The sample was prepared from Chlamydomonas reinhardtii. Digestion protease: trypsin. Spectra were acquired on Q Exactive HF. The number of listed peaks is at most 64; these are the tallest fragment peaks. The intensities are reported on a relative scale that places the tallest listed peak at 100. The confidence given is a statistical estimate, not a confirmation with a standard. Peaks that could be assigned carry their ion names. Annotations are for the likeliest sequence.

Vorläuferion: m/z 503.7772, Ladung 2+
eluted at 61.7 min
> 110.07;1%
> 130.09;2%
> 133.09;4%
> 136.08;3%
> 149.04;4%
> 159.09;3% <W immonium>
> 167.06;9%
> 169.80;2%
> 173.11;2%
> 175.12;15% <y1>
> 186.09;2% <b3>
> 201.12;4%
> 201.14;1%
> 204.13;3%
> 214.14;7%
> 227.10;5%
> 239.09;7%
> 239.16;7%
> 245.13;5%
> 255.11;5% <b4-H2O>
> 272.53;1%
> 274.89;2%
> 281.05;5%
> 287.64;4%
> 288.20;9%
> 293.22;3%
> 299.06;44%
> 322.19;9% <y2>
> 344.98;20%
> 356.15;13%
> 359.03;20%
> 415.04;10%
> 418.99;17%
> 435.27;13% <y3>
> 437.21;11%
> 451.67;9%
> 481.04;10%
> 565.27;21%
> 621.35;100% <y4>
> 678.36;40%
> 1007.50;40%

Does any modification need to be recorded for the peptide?
No.

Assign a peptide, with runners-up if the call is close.
AGGSIWLFR (very high, 99%)

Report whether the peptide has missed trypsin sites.
None present.